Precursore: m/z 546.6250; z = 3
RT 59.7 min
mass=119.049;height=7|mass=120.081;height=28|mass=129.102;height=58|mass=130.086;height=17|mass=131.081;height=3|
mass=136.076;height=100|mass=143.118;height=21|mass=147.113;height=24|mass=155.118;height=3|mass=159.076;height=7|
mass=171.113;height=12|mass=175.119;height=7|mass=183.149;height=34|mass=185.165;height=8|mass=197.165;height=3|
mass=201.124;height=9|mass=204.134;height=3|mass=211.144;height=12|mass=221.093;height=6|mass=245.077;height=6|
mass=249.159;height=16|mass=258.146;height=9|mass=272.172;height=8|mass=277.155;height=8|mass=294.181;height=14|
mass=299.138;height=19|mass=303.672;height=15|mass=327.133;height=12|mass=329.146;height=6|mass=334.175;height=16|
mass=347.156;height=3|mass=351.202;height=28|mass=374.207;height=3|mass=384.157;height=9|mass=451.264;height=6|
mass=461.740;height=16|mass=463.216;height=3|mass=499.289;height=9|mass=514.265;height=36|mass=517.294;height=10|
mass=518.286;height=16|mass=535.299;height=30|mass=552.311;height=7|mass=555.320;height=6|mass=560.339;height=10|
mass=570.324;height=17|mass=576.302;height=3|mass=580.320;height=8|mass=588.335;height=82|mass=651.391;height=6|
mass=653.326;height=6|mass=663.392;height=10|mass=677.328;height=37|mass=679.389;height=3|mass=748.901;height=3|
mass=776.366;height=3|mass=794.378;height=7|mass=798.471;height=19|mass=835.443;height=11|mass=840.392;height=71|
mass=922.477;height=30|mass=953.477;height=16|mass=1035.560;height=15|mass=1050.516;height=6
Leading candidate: KLTSSAPIYYYGFK
Match probability: 99%
Mods: none
Chemical formula: C80H116N16O21
Matched intensity: 68%
Bonds covered: 9 of 13
Residues the ladder does not order: K1-S5
Peak annotations: 120.08 [Imm-F], 129.10 [y1-H2O], 130.09 [y1-NH3], 131.08 [int. SA-CO], 136.08 [Imm-Y], 147.11 [y1], 159.08 [int. SA], 183.15 [int. PI-CO], 211.14 [int. PI], 221.09 [int. YG], 277.16 [y2-NH3], 294.18 [y2], 299.14 [int. YY-CO], 327.13 [int. YY], 334.18 [y3-NH3], 347.16 [int. TSSA], 351.20 [y3], 374.21 [int. PIY], 384.16 [int. YYG], 499.29 [b5-H2O], 514.27 [y4], 517.29 [b5], 560.34 [a6], 570.32 [b6-H2O], 588.34 [b6], 677.33 [y5], 798.47 [b8], 840.39 [y6], 953.48 [y7]
Likely co-fragmented peptide: IYGLEADESAVLSGDKPGPHK (4+, m/z 546.53): 535.30 [y5], 576.30 [b5], 663.39 [y6], 835.44 [y8], 922.48 [y9], 1035.56 [y10]

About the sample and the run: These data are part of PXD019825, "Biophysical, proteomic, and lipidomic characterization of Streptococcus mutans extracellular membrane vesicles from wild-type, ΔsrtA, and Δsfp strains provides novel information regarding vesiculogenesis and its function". This one is from Streptococcus mutans serotype C. The sample: material: cytoplasmic membrane; medium: Terleckyj defined medium; genotype: wild type. The sample was digested using trypsin. Instrument | Q Exactive HF.